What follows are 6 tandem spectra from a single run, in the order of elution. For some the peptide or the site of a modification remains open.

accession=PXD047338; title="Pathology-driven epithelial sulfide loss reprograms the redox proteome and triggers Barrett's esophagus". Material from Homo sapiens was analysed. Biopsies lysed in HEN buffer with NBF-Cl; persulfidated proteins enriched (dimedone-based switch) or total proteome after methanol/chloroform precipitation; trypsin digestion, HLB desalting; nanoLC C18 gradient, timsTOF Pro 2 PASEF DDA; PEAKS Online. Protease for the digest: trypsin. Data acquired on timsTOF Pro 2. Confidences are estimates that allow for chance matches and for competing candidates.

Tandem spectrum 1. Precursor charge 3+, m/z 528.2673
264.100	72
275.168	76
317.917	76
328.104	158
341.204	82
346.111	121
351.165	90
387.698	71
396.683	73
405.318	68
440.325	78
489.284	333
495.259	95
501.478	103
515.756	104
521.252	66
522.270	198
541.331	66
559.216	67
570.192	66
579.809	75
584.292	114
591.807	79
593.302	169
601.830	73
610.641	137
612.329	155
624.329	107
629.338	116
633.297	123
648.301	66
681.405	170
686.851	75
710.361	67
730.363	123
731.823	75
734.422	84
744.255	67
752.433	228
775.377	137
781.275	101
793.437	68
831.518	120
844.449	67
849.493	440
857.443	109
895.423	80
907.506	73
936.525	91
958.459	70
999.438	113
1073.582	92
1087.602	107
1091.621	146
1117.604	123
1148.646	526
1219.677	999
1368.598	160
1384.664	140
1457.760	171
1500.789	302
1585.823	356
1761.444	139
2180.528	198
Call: ESM[Oxidation]AGNKPANAVLHK
Estimated confidence: probable, 90%
Could also be: n/a
Matched intensity: 34%; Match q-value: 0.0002
Fragment annotation:
264.100	72	?
275.168	76	?
317.917	76	?
328.104	158	?
341.204	82	y(6)²⁺
346.111	121	b(3)-H2O
351.165	90	?
387.698	71	?
396.683	73	?
405.318	68	?
440.325	78	?
489.284	333	?
495.259	95	?
501.478	103	?
515.756	104	?
521.252	66	?
522.270	198	p-H2O³⁺
541.331	66	?
559.216	67	?
570.192	66	?
579.809	75	?
584.292	114	?
591.807	79	?
593.302	169	?
601.830	73	y(12)-NH3²⁺
610.641	137	?
612.329	155	?
624.329	107	?
629.338	116	?
633.297	123	?
648.301	66	?
681.405	170	y(6)
686.851	75	?
710.361	67	?
730.363	123	?
731.823	75	?
734.422	84	?
744.255	67	?
752.433	228	y(7)
775.377	137	?
781.275	101	?
793.437	68	?
831.518	120	?
844.449	67	?
849.493	440	y(8)
857.443	109	?
895.423	80	?
907.506	73	?
936.525	91	?
958.459	70	?
999.438	113	b(10)-NH3
1073.582	92	?
1087.602	107	?
1091.621	146	y(10)
1117.604	123	?
1148.646	526	y(11)
1219.677	999	y(12)
1368.598	160	?
1384.664	140	?
1457.760	171	?
1500.789	302	?
1585.823	356	?
1761.444	139	?
2180.528	198	?

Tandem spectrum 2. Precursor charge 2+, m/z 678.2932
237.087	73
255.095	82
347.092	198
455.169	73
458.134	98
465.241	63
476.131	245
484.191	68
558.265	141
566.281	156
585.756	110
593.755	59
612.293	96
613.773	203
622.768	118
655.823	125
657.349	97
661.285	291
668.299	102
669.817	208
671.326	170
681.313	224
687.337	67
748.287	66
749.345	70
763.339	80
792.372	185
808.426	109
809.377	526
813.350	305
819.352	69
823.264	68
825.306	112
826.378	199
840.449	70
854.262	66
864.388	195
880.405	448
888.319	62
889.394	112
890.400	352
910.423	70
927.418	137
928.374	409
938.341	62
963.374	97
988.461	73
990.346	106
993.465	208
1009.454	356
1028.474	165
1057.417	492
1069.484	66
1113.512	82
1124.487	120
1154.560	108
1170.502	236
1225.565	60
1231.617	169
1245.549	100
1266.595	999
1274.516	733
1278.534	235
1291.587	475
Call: GQLEDSNM[Oxidation]GNFK
Estimated confidence: probable, 90%
Could also be: n/a
Matched intensity: 14%; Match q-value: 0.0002
Fragment annotation:
237.087	73	?
255.095	82	?
347.092	198	?
455.169	73	?
458.134	98	?
465.241	63	y(4)
476.131	245	?
484.191	68	?
558.265	141	?
566.281	156	?
585.756	110	y(10)²⁺
593.755	59	?
612.293	96	?
613.773	203	?
622.768	118	?
655.823	125	?
657.349	97	?
661.285	291	?
668.299	102	?
669.817	208	?
671.326	170	?
681.313	224	?
687.337	67	?
748.287	66	?
749.345	70	?
763.339	80	?
792.372	185	?
808.426	109	?
809.377	526	?
813.350	305	y(7)
819.352	69	?
823.264	68	?
825.306	112	?
826.378	199	?
840.449	70	?
854.262	66	?
864.388	195	?
880.405	448	?
888.319	62	?
889.394	112	?
890.400	352	?
910.423	70	?
927.418	137	?
928.374	409	y(8)
938.341	62	?
963.374	97	?
988.461	73	?
990.346	106	?
993.465	208	?
1009.454	356	?
1028.474	165	?
1057.417	492	y(9)
1069.484	66	?
1113.512	82	?
1124.487	120	?
1154.560	108	?
1170.502	236	y(10)
1225.565	60	?
1231.617	169	?
1245.549	100	?
1266.595	999	?
1274.516	733	?
1278.534	235	?
1291.587	475	?

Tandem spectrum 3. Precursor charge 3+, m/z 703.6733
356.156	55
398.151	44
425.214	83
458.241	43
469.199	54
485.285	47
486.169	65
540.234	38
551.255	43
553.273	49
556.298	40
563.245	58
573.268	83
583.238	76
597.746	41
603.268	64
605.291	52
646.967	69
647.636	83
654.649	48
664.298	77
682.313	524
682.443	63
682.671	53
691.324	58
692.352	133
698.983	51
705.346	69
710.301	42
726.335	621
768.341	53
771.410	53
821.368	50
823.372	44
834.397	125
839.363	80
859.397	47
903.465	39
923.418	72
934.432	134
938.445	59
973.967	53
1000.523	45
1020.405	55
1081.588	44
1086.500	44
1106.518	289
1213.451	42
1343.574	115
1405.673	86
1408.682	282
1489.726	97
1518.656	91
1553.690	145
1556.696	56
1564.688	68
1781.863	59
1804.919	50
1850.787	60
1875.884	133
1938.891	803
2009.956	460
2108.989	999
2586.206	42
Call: VAASNIVQM[Oxidation]KDDHDKM[Oxidation]FK
Estimated confidence: possible, 60%
Could also be: n/a
Fragment annotation:
356.156	55	?
398.151	44	?
425.214	83	b(5)-H2O
458.241	43	?
469.199	54	?
485.285	47	?
486.169	65	?
540.234	38	?
551.255	43	?
553.273	49	?
556.298	40	b(6)
563.245	58	?
573.268	83	?
583.238	76	?
597.746	41	?
603.268	64	?
605.291	52	?
646.967	69	y(16)³⁺
647.636	83	?
654.649	48	?
664.298	77	?
682.313	524	?
682.443	63	?
682.671	53	?
691.324	58	?
692.352	133	?
698.983	51	?
705.346	69	?
710.301	42	?
726.335	621	?
768.341	53	y(12)-H2O²⁺
771.410	53	?
821.368	50	?
823.372	44	?
834.397	125	?
839.363	80	?
859.397	47	?
903.465	39	?
923.418	72	?
934.432	134	y(15)²⁺
938.445	59	?
973.967	53	?
1000.523	45	?
1020.405	55	?
1081.588	44	?
1086.500	44	?
1106.518	289	?
1213.451	42	?
1343.574	115	?
1405.673	86	?
1408.682	282	?
1489.726	97	?
1518.656	91	?
1553.690	145	y(12)
1556.696	56	?
1564.688	68	?
1781.863	59	?
1804.919	50	?
1850.787	60	?
1875.884	133	?
1938.891	803	y(16)
2009.956	460	y(17)
2108.989	999	p
2586.206	42	?

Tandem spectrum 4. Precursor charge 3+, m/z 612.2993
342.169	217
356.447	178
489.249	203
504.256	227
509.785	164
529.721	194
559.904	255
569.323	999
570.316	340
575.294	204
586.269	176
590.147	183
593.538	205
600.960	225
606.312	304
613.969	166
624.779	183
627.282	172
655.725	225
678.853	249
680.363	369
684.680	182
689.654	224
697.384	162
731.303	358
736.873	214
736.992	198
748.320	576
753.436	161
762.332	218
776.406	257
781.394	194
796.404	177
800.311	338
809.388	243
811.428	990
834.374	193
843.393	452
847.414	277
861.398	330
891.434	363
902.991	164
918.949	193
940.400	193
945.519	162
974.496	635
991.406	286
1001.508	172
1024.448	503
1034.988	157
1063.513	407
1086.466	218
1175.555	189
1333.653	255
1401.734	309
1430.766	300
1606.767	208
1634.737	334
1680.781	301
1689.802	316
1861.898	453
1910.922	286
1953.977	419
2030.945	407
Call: EKDIM[Oxidation]DLYNQPEPVK
Estimated confidence: probable, 90%
Could also be: n/a
Matched intensity: 30%; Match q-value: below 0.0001
Fragment annotation:
342.169	217	?
356.447	178	?
489.249	203	?
504.256	227	?
509.785	164	?
529.721	194	?
559.904	255	?
569.323	999	y(5)
570.316	340	?
575.294	204	?
586.269	176	?
590.147	183	?
593.538	205	?
600.960	225	?
606.312	304	?
613.969	166	?
624.779	183	b(10)-H2O²⁺
627.282	172	?
655.725	225	?
678.853	249	?
680.363	369	y(6)-NH3
684.680	182	?
689.654	224	?
697.384	162	y(6)
731.303	358	b(6)-NH3
736.873	214	?
736.992	198	?
748.320	576	b(6)
753.436	161	?
762.332	218	?
776.406	257	?
781.394	194	?
796.404	177	?
800.311	338	?
809.388	243	?
811.428	990	y(7)
834.374	193	?
843.393	452	b(7)-H2O
847.414	277	?
861.398	330	b(7)
891.434	363	?
902.991	164	?
918.949	193	?
940.400	193	?
945.519	162	?
974.496	635	y(8)
991.406	286	?
1001.508	172	?
1024.448	503	b(8)
1034.988	157	?
1063.513	407	?
1086.466	218	?
1175.555	189	?
1333.653	255	?
1401.734	309	?
1430.766	300	?
1606.767	208	?
1634.737	334	?
1680.781	301	?
1689.802	316	?
1861.898	453	?
1910.922	286	?
1953.977	419	?
2030.945	407	?

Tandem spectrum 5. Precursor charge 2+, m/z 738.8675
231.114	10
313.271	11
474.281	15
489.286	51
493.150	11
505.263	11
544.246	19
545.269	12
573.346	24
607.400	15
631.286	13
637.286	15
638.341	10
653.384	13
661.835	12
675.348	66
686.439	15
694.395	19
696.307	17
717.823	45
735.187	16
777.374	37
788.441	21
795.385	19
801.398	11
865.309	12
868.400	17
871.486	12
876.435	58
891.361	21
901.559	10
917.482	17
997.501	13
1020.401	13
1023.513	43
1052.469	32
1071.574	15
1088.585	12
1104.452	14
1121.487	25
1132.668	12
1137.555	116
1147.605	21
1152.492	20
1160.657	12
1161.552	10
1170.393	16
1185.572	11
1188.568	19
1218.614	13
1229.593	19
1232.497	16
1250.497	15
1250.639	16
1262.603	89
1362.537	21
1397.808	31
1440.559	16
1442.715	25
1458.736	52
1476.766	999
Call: TLTDEELADWKR
Estimated confidence: probable, 90%
Could also be: n/a
Matched intensity: 11%; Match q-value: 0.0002
Fragment annotation:
231.114	10	?
313.271	11	?
474.281	15	?
489.286	51	y(3)
493.150	11	?
505.263	11	?
544.246	19	?
545.269	12	?
573.346	24	?
607.400	15	?
631.286	13	?
637.286	15	?
638.341	10	?
653.384	13	?
661.835	12	?
675.348	66	y(5)
686.439	15	?
694.395	19	?
696.307	17	?
717.823	45	?
735.187	16	?
777.374	37	?
788.441	21	y(6)
795.385	19	?
801.398	11	?
865.309	12	?
868.400	17	?
871.486	12	?
876.435	58	?
891.361	21	?
901.559	10	?
917.482	17	y(7)
997.501	13	?
1020.401	13	?
1023.513	43	?
1052.469	32	?
1071.574	15	?
1088.585	12	?
1104.452	14	?
1121.487	25	?
1132.668	12	?
1137.555	116	?
1147.605	21	?
1152.492	20	?
1160.657	12	?
1161.552	10	y(9)
1170.393	16	?
1185.572	11	?
1188.568	19	?
1218.614	13	?
1229.593	19	?
1232.497	16	?
1250.497	15	?
1250.639	16	?
1262.603	89	y(10)
1362.537	21	?
1397.808	31	?
1440.559	16	?
1442.715	25	?
1458.736	52	?
1476.766	999	?
Likely also present: GVAINFVTEEDKR, charge 2, m/z 739.38; its peaks: y(6) 777.37, y(7) 876.44, y(8) 1023.51, y(9) 1137.56, y(10) 1250.64

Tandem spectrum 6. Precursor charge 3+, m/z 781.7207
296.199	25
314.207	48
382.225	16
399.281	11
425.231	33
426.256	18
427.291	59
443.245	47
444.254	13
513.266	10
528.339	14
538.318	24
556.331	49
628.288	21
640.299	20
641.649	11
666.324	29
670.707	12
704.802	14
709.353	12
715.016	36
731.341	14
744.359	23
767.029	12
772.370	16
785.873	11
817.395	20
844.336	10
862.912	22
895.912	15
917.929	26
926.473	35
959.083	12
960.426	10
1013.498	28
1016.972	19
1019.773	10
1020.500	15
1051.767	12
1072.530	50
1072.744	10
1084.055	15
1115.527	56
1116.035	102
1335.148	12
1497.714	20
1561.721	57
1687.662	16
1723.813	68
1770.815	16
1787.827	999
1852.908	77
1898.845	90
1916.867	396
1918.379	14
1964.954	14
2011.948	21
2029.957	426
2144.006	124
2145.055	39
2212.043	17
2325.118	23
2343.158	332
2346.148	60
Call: ISILEPETGKDM[Oxidation]SPYEAYKR
Estimated confidence: probable, 90%
Could also be: n/a
Matched intensity: 74%; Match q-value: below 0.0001
Fragment annotation:
296.199	25	b(3)-H2O
314.207	48	b(3)
382.225	16	?
399.281	11	?
425.231	33	?
426.256	18	?
427.291	59	b(4)
443.245	47	?
444.254	13	?
513.266	10	internal-PETGK
528.339	14	a(5)
538.318	24	b(5)-H2O
556.331	49	b(5)
628.288	21	?
640.299	20	?
641.649	11	?
666.324	29	?
670.707	12	?
704.802	14	?
709.353	12	b(13)²⁺
715.016	36	y(18)³⁺
731.341	14	?
744.359	23	?
767.029	12	?
772.370	16	y(13)-H2O²⁺
785.873	11	?
817.395	20	?
844.336	10	?
862.912	22	?
895.912	15	?
917.929	26	?
926.473	35	y(7)
959.083	12	?
960.426	10	?
1013.498	28	y(8)
1016.972	19	?
1019.773	10	?
1020.500	15	?
1051.767	12	?
1072.530	50	?
1072.744	10	?
1084.055	15	?
1115.527	56	y(19)²⁺
1116.035	102	y(19)²⁺ 13C
1335.148	12	?
1497.714	20	b(14)-NH3
1561.721	57	y(13)
1687.662	16	?
1723.813	68	?
1770.815	16	y(15)-NH3
1787.827	999	y(15)
1852.908	77	?
1898.845	90	y(16)-H2O
1916.867	396	y(16)
1918.379	14	?
1964.954	14	?
2011.948	21	y(17)-H2O
2029.957	426	y(17)
2144.006	124	?
2145.055	39	?
2212.043	17	y(19)-H2O
2325.118	23	?
2343.158	332	p
2346.148	60	?